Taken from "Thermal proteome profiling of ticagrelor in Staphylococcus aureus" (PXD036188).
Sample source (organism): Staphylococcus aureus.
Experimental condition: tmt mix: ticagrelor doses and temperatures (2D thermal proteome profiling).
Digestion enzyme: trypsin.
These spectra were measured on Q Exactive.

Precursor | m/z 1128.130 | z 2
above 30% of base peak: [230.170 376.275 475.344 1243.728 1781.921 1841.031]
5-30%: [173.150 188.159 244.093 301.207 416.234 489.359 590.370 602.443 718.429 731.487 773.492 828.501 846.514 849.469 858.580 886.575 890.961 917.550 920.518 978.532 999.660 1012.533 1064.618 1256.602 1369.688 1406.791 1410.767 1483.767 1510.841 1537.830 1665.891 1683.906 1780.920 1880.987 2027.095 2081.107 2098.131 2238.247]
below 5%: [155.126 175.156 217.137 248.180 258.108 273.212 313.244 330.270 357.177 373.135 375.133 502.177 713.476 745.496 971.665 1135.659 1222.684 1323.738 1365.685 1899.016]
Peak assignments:
230.170  whole tag
244.093  QD internal
273.212  a1
301.207  b1
375.133  MQD internal
376.275  y1
416.234  b2
475.344  y2
590.370  y3
713.476  K[TMT6plex]LIE internal
718.429  y4
745.496  a3
773.492  b3
849.469  y5
858.580  a4
886.575  b4
890.961  b11++
920.518  y11++
971.665  a5
999.660  b5
1012.533  y6
1243.728  b7
1256.602  y8
1369.688  y9
1406.791  b8
1537.830  b9
1665.891  b10
1780.920  b11
Ranked matches: {"[TMT6plex]-ADK[TMT6plex]LIEDYMQDVK[TMT6plex]": "confident, 99%"}
Mods: a TMT 6/10/11-plex tag on the N-terminus, a TMT 6/10/11-plex tag on K3 and a TMT 6/10/11-plex tag on K13; Molecular formula: C92[13C]12H170N19[15N]3O30S; Theoretical neutral mass: 2254.2488 Da; Matched intensity: 63%; Backbone bonds with an ion: 11 of 12; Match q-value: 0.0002; Protein's organism: Staphylococcus aureus; Residues the ladder does not order: E6-D7